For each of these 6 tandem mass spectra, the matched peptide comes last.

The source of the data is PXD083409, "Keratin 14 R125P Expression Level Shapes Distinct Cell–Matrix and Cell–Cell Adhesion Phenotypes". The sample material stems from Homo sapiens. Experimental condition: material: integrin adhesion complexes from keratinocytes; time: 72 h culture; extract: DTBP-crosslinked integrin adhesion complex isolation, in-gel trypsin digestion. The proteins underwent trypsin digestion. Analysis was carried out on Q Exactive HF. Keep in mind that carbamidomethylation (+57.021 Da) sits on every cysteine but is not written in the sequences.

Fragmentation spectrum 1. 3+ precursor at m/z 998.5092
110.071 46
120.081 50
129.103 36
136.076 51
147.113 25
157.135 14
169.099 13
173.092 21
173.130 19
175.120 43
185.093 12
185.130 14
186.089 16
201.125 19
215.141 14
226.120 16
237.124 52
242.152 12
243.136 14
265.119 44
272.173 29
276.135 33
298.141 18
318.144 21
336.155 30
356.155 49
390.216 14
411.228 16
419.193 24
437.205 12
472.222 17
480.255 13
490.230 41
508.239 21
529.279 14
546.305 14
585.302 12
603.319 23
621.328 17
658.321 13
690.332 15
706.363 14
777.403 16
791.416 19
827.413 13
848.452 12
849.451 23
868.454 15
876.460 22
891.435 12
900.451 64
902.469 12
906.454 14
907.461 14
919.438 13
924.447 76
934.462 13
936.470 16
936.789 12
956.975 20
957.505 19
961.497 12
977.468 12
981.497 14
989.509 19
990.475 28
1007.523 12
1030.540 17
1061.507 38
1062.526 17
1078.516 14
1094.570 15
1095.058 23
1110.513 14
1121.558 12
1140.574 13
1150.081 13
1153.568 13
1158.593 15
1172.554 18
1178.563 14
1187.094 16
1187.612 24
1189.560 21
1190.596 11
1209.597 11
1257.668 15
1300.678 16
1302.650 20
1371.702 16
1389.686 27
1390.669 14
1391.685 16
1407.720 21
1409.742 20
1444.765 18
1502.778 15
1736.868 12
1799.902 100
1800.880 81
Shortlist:
1) TYATALGQGAFLPAELSLQHPETQIHAE [firm, 99%]
Precursor error: +4.2 ppm
Peak assignments: imm(H) (110.07) | imm(F) (120.08) | imm(Y) (136.08) | int AL-CO (157.14) | int PA (169.10) | int AT (173.09) | int LS-CO (173.13) | int AL (185.13) | int GQ (186.09) | int LS (201.13) | int EL-CO (215.14) | y(4)-H2O 2+ (226.12) | a(2) (237.12) | int LQ (242.15) | int EL (243.14) | b(2) (265.12) | int GAF (276.14) | int PAE (298.14) | b(3)-H2O (318.14) | b(3) (336.16) | y(3) (356.16) | int LPAE (411.23) | b(4)-H2O (419.19) | b(4) (437.21) | int TQIH (480.26) | b(5)-H2O (490.23) | b(5) (508.24) | b(6)-H2O (603.32) | b(6) (621.33) | y(16)-H2O 2+ (891.44) | y(16) 2+ (900.45) | y(8) (924.45) | b(10) (934.46) | y(17) 2+ (956.98) | y(18) 2+ (1030.54) | y(9) (1061.51) | y(20) 2+ (1094.57) | y(21)-NH3 2+ (1150.08) | y(21) 2+ (1158.59) | y(10)-NH3 (1172.55) | y(22)-NH3 2+ (1178.56) | y(22) 2+ (1187.09) | y(10) (1189.56) | b(23)-NH3 2+ (1190.60) | y(11) (1302.65) | y(12) (1389.69) | y(13) (1502.78) | y(16) (1799.90)

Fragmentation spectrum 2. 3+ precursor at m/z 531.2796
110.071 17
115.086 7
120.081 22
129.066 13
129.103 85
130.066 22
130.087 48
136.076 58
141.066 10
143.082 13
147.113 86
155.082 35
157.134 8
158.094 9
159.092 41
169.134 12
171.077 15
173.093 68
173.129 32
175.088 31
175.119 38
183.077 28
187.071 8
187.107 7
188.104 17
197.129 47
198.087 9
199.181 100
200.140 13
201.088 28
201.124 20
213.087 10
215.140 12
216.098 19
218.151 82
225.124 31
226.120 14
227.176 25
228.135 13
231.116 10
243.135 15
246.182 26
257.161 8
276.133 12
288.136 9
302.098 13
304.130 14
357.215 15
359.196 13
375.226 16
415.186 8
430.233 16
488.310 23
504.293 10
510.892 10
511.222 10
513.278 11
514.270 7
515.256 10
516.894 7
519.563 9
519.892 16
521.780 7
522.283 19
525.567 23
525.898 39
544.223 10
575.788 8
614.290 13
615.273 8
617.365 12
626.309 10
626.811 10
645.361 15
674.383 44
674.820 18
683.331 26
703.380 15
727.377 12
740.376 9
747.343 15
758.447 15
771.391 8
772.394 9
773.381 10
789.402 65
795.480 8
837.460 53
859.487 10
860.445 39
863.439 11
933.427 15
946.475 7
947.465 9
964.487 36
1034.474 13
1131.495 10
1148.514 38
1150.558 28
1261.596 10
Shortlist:
1) LLNTWTNRYPDAK [firm, 99%]
Precursor error: +1.0 ppm
Peak assignments: y(1)-H2O (129.10) | y(1)-NH3 (130.09) | imm(Y) (136.08) | y(1) (147.11) | imm(W) (159.09) | a(2) (199.18) | y(2)-H2O (200.14) | y(2)-NH3 (201.12) | y(2) (218.15) | b(2) (227.18) | y(4) (430.23) | y(9) 2+ (575.79) | y(10) 2+ (626.31) | y(10) 2+ 13C (626.81) | y(11)-NH3 2+ (674.82) | y(11) 2+ (683.33) | y(7) (863.44) | y(8)-H2O (946.48) | y(8)-NH3 (947.47) | y(8) (964.49) | y(9) (1150.56)

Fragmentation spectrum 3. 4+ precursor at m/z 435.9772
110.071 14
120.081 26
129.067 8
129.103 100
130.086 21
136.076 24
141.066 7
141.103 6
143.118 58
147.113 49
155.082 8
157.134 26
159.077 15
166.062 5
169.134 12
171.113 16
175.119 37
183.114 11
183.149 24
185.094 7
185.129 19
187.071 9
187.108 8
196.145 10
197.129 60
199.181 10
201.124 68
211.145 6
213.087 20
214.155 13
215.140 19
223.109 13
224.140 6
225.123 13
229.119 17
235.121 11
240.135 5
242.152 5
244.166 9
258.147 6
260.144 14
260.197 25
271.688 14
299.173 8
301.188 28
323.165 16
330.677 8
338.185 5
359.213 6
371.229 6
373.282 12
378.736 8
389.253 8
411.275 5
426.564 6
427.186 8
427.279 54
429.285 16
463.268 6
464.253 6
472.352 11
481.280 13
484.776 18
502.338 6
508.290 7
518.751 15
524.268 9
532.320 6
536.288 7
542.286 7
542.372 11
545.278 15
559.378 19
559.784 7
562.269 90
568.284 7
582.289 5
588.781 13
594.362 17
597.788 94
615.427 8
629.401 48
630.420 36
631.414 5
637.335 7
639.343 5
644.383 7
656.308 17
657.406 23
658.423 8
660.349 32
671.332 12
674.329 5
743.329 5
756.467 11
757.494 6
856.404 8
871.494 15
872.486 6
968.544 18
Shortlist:
1) VEGDMQVPDLDIKGPK [good, 90%]
Precursor error: +1.9 ppm
Peak assignments: y(1)-H2O (129.10) | y(1)-NH3 (130.09) | y(1) (147.11) | a(2) (201.12) | b(2) (229.12) | y(2) (244.17) | a(3) (258.15) | y(5) 2+ (271.69) | y(3) (301.19) | y(4)-H2O (411.28) | y(4) (429.29) | y(10)-H2O 2+ (532.32) | y(5) (542.37)

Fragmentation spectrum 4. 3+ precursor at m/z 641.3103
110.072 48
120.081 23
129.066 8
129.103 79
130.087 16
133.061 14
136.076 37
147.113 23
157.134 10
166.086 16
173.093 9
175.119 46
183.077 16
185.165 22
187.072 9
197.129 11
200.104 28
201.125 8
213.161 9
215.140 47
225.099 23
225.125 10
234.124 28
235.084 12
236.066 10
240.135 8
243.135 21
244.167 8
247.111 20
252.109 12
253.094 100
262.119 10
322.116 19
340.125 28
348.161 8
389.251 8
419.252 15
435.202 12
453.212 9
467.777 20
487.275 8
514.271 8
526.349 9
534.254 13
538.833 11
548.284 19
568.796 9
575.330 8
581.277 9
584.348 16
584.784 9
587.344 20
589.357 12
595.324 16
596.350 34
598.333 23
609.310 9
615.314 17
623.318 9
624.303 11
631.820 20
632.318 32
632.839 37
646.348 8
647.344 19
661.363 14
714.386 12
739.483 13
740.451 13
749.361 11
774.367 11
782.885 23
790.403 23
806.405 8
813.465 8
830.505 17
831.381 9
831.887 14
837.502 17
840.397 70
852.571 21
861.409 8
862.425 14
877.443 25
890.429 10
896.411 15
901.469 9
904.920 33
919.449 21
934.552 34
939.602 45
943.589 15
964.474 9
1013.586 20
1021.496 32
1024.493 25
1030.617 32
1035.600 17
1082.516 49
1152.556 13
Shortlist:
1) LEDSTRETQSQLETER [firm, 99%]
Precursor error: +3.4 ppm
Peak assignments: y(1) (175.12) | a(2) (215.14) | b(2)-H2O (225.13) | b(2) (243.14) | y(4) (534.25) | y(5) (647.34) | y(13)-NH3 2+ (774.37) | y(13) 2+ (782.89) | b(7) (831.38) | y(14)-NH3 2+ (831.89) | y(14) 2+ (840.40) | y(7) (862.43) | y(15)-NH3 2+ (896.41) | y(15) 2+ (904.92)

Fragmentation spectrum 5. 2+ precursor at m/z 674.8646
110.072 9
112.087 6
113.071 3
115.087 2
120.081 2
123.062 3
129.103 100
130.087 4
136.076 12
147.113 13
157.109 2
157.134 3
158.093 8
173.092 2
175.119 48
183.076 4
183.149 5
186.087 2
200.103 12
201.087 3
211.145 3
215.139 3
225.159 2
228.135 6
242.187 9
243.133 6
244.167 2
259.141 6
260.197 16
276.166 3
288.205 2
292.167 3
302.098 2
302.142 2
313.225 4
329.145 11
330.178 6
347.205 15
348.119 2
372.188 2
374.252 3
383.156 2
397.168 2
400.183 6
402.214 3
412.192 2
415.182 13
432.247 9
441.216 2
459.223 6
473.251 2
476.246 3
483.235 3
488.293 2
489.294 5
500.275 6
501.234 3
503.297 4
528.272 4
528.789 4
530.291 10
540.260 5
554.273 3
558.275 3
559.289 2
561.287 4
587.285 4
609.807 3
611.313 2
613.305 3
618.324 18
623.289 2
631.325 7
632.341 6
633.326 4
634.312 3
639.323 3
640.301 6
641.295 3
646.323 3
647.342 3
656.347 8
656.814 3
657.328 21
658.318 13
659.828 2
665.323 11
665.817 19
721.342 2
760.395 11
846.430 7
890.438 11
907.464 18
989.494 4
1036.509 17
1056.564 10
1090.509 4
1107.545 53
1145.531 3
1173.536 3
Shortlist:
1) LKAEFQEEAKR [firm, 99%]
Precursor error: -0.0 ppm
Peak assignments: imm(R-NH3) (112.09) | imm(F) (120.08) | y(1)-H2O (157.11) | y(1)-NH3 (158.09) | y(1) (175.12) | b(2)-NH3 (225.16) | b(2) (242.19) | b(3) (313.23) | y(6)-NH3 2+ (372.19) | y(3) (374.25) | y(4) (503.30) | y(9) 2+ (554.27) | y(10)-NH3 2+ (609.81) | y(10) 2+ (618.32) | y(5) (632.34) | y(6) (760.40) | b(7) (846.43) | y(7)-NH3 (890.44) | y(7) (907.46) | y(8) (1036.51) | y(9)-NH3 (1090.51) | y(9) (1107.55)

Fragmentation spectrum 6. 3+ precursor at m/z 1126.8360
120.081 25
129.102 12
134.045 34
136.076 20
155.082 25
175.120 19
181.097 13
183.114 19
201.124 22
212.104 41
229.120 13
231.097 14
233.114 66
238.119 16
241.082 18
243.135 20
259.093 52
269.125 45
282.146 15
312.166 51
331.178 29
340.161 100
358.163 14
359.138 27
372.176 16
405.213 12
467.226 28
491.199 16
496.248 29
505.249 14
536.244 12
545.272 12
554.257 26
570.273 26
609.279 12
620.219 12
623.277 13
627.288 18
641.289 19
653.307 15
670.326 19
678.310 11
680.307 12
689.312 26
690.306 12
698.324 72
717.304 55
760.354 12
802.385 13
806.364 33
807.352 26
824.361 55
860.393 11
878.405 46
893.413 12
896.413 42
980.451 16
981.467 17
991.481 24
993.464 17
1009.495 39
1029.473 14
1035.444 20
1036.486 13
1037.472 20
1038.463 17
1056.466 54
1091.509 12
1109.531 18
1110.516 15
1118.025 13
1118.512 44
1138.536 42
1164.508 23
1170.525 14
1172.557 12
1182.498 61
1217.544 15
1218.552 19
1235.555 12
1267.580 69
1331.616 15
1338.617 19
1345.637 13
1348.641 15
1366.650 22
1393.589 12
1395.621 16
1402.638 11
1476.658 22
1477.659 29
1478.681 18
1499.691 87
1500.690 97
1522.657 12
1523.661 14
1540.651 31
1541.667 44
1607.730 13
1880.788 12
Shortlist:
1) LYQSAGGM[Oxidation]PGGM[Oxidation]PGGFPGGGAPPSGGASSGPTIEEVD [good, 90%]
Precursor error: +1.3 ppm
Peak assignments: imm(F) (120.08) | y(1) (134.05) | imm(Y) (136.08) | int PGG (212.10) | y(2) (233.11) | int PGGG (269.13) | int PPS (282.15) | int PGGGA (340.16) | int EEV (358.16) | int GGM[Oxidation]P (359.14) | int IEE (372.18) | b(3) (405.21) | int PPSGGA (467.23) | y(4) (491.20) | b(5)-H2O (545.27) | y(7) (802.39) | b(8) (824.36) | b(12) (1182.50) | y(13) (1218.55) | b(15) (1393.59) | y(15) (1402.64) | b(16)-CH4SO (1476.66) | b(16)-CH4SO 13C (1477.66) | y(16) (1499.69) | y(16) 13C (1500.69) | b(16)-H2O (1522.66) | b(16)-H2O 13C (1523.66) | b(16) (1540.65) | b(16) 13C (1541.67)